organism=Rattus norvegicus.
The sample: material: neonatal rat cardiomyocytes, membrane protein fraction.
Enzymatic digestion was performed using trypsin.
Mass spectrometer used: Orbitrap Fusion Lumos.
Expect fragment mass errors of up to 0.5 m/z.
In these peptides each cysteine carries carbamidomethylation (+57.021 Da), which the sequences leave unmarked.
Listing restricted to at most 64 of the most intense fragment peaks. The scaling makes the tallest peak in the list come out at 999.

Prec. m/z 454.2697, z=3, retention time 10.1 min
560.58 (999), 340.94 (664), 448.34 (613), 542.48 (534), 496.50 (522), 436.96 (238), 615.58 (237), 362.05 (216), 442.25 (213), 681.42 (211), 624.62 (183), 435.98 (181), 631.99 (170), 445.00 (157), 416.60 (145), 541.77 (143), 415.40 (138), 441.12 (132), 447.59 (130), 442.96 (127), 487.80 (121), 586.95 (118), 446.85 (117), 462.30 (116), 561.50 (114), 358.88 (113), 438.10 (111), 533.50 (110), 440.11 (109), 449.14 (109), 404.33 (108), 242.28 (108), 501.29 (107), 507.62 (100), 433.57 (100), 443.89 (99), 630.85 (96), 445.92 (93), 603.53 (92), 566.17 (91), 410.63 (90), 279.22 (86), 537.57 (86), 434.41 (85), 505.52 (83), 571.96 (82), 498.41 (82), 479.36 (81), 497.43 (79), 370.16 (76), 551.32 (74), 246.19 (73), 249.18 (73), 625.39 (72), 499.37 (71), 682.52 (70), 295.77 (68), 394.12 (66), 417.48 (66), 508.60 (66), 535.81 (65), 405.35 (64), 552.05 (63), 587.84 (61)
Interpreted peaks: 404.33 (y3 +TKR); 533.50 (y4 +E); 340.94 (y5++ +F); 496.50 (y8++ +PVD); 560.58 (y9++ +K); 624.62 (y10++ +K); 242.28 (b2 +LK); 370.16 (b3 +K); 681.42 (b6 +PVD); 479.36 (b8++ +FE); 682.52 (b6 M+1)
Leading candidate: LKKPVDFETKR
How sure: near certain
Other possibilities: n/a
Formula: C62H105N17O17
Source protein: Cadherin 11 (Cdh11, F1MAH6)
Measured neutral mass: 1359.787 Da
Stretches of unproven order: P4-D6, T9-R11